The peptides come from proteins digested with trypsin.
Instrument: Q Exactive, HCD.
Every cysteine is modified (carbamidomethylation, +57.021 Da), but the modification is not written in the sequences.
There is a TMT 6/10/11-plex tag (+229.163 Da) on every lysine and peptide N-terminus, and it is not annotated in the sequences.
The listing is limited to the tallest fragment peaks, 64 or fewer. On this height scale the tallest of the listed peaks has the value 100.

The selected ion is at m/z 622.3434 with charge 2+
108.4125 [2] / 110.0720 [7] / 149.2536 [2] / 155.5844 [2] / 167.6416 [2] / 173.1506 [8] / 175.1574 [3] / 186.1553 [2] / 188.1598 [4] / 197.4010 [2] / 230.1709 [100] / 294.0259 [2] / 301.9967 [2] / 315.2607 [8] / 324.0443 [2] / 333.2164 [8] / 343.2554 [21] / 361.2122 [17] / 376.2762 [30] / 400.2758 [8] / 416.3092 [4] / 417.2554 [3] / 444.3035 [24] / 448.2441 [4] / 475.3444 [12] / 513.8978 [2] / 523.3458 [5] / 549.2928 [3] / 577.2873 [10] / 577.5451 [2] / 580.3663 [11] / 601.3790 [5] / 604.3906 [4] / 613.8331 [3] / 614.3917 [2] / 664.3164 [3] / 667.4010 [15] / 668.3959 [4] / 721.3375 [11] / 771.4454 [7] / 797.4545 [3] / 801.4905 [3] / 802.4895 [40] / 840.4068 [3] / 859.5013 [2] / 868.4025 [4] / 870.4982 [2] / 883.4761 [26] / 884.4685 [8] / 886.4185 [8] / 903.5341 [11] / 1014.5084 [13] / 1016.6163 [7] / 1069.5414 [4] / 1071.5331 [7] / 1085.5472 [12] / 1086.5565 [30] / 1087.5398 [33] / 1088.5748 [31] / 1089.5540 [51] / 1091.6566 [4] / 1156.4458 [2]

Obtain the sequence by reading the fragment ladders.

Precursor m/z 622.3434, charge 2+, neutral mass 1242.672 Da.

y ladder, read from the C-terminal end, beginning with water plus a proton (19.018):
y1 376.2762: +357.2584 = K(+229.16)
y2 523.3458: +147.0696 = F
y3 580.3663: +57.0205 = G
y4 667.4010: +87.0347 = S
y6 883.4761: +216.0751 = a gap consistent with D + T, or E + S
Subtract the last y ion from the whole peptide (MH+): 360.20 = M with the terminal +229.16

b ions read from the N-terminal end; the starting point is a proton (1.007):
b1 361.2122: +360.2049 = M with the terminal +229.16
b2 448.2441: +87.0319 = S
b3 577.2873: +129.0432 = E
b4 664.3164: +87.0291 = S
b5 721.3375: +57.0211 = G
b6 868.4025: +147.0650 = F
From: last b ion; to: whole peptide (MH+ - H2O); difference: 357.27 = K(+229.16)

The peptide matched here is MSESGFK; its mass is calculated as 1242.668 Da.

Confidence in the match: confident
What each peak is: {"intact tag": 230.1709, "a1": 333.2164, "b1": 361.2122, "y1": 376.2762, "b2": 448.2441, "y2": 523.3458, "a3": 549.2928, "b3": 577.2873, "y3": 580.3663, "precursor-NH3^2+": 613.8331, "b4": 664.3164, "y4": 667.4010, "b5": 721.3375, "b6": 868.4025, "y6": 883.4761}